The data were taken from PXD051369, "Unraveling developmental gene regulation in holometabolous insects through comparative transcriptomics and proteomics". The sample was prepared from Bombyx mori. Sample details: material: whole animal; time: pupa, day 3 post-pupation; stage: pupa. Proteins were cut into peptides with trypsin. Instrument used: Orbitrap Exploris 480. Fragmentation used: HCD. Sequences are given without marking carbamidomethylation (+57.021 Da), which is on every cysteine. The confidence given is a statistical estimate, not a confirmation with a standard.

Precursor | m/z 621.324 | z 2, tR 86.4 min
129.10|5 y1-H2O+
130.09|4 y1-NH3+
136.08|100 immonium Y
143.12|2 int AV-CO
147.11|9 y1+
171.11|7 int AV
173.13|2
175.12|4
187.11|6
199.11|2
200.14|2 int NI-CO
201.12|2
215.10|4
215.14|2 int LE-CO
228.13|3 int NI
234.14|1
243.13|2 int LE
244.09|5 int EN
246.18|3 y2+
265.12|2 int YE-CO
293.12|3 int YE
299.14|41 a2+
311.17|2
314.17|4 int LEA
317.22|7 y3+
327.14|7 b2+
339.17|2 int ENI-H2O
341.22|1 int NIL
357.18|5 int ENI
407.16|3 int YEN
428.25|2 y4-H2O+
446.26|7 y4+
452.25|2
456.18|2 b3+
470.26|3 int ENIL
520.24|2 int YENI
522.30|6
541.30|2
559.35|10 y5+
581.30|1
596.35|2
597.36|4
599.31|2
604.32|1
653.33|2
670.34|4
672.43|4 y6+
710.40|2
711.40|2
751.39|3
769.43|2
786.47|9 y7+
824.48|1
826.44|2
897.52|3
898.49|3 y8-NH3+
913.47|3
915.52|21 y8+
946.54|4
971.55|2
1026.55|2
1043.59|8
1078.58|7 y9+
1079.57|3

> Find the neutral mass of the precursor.
1240.633 Da, where the mass equals 2 times (m/z − 1.00728).

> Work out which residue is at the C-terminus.
Lysine (K).

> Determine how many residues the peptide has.
It contains 10 residues.

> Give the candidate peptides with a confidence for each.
{"YYENILEAVK": 0.99}

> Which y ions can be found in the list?
y1, y2, y3, y4, y5, y6, y7, y8 and y9.